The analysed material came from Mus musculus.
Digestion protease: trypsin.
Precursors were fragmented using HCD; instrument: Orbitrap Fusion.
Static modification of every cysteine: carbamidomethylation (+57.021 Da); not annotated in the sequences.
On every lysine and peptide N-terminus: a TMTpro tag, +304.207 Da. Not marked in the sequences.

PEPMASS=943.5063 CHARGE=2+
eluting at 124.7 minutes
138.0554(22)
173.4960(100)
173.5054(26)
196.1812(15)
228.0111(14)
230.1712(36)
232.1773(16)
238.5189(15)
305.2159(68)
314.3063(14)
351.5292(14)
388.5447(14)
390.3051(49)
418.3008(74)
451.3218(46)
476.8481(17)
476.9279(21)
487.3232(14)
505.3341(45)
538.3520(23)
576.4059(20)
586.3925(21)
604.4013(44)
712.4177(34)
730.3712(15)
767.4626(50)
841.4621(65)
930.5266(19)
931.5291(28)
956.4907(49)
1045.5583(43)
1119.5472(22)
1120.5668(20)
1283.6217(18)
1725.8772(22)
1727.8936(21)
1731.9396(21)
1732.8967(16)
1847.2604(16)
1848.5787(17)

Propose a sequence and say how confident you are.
{"ISVYYN(deam)ESSSK": "confident"}

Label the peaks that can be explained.
451.3218  y1
538.3520  y2
712.4177  y4
841.4621  y5
956.4907  y6
1119.5472  y7
418.3008  b1
505.3341  b2
604.4013  b3
767.4626  b4
930.5266  b5
1045.5583  b6
487.3232  b2-H2O
586.3925  b3-H2O
390.3051  a1
576.4059  a3
305.2159  whole tag

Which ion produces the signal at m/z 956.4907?
m/z 956.4907 is y6: the last 6 residues (NESSSK), charge 1+.

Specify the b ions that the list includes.
b1, b2, b3, b4, b5 and b6.

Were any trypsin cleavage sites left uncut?
No.

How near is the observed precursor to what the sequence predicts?
The mass error is +0.8 ppm, as the calculated m/z is 943.5056.